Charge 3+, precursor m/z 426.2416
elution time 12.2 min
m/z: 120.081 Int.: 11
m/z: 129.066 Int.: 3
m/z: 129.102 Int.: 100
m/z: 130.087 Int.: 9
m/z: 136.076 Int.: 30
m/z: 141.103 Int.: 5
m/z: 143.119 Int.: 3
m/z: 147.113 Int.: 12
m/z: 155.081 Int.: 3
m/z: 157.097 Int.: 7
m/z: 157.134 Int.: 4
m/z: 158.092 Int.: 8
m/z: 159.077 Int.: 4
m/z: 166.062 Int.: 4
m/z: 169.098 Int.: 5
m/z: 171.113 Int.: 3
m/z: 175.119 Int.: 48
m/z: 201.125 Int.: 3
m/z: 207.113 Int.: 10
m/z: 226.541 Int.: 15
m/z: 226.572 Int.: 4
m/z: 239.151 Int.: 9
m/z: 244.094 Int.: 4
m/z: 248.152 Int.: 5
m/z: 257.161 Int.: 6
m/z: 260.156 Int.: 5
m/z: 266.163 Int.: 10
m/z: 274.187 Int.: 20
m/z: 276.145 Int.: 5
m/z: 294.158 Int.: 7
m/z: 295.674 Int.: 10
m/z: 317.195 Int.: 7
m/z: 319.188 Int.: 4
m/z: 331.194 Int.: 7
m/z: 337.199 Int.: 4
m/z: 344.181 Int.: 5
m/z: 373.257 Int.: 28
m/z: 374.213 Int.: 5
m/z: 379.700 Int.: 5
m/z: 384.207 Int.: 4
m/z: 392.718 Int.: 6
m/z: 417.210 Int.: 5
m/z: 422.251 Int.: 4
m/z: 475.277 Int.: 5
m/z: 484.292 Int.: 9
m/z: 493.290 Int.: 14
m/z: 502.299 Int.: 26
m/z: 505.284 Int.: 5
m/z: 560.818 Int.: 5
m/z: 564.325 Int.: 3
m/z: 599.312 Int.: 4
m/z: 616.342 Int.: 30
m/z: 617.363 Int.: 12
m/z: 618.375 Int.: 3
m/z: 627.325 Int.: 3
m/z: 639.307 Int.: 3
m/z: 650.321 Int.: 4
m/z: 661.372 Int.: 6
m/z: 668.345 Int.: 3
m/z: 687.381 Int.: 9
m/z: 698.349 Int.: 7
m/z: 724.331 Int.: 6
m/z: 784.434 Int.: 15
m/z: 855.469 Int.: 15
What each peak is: 175.119 -> y1 +R | 274.187 -> y2 +V | 373.257 -> y3 +V | 502.299 -> y4 +E | 616.342 -> y5 +N | 687.381 -> y6 +A | 784.434 -> y7 +P | 392.718 -> y7++ | 855.469 -> y8 +A | 560.818 -> y10++ +HK | 374.213 -> y10+++ | 157.097 -> b2 +GV | 294.158 -> b3 +H | 422.251 -> b4 +K | 493.290 -> b5 +A | 295.674 -> b6++ +P | 661.372 -> b7 +A | 331.194 -> b7++ | 158.092 -> y1-NH3 | 257.161 -> y2-NH3 | 484.292 -> y4-H2O | 599.312 -> y5-NH3 | 384.207 -> y7-NH3++ | 276.145 -> b3-H2O | 475.277 -> b5-H2O | 379.700 -> b8-NH3++ | 129.102 -> a2 | 266.163 -> a3 | 141.103 -> int(AP-CO) | 169.098 -> int(AP) | 244.094 -> int(NE) | 337.199 -> int(HKA)
Call: GVHKAPANEVVR - near certain
Modifications: none | Formula: C55H93N19O16 | Calculated monoisotopic mass: 1275.7048 Da | Error: -1.4 ppm | Share of listed intensity explained: 67% | Observed mass: 1275.703 Da

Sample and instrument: Experimental condition: material: tomb wall material. Peptides were produced with trypsin as the protease. The data come from Orbitrap Exploris 480.